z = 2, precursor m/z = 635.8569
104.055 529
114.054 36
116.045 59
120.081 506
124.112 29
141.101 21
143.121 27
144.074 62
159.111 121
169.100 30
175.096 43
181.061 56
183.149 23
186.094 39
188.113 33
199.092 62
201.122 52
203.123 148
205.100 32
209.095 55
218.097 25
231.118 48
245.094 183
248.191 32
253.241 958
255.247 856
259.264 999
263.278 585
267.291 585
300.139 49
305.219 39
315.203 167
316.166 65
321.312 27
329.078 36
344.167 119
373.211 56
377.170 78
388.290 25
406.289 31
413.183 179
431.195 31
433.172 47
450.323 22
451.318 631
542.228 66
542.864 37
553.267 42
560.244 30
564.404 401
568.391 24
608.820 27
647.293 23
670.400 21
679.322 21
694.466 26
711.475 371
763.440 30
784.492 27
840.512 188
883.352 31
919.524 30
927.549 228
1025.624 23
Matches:
1. (ac)-AMVSEFLK(tmtpro)	0.99
Modifications: acetylation on the N-terminus and a TMTpro tag on K8
Monoisotopic mass: 1269.6964 Da
Backbone bonds with an ion: 7 of 7
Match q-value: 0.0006
Observed mass: 1269.699 Da
Interpreted peaks:
mz,ion
451.32,y1
564.40,y2
711.48,y3
840.51,y4
927.55,y5
114.05,b1
245.09,b2
344.17,b3
431.20,b4
560.24,b5
413.18,b4-H2O
542.23,b5-H2O
316.17,a3
104.06,M immonium
120.08,F immonium

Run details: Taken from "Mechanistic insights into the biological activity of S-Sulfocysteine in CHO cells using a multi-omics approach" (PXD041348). Species: Cricetulus griseus. Conditions of this sample: run type: fraction series; strain: CHO-K1 GS; material: cells; extract: tryptic peptides, high pH reversed-phase fraction; fraction: fraction 2. The protease here was trypsin. Source instrument: timsTOF Pro.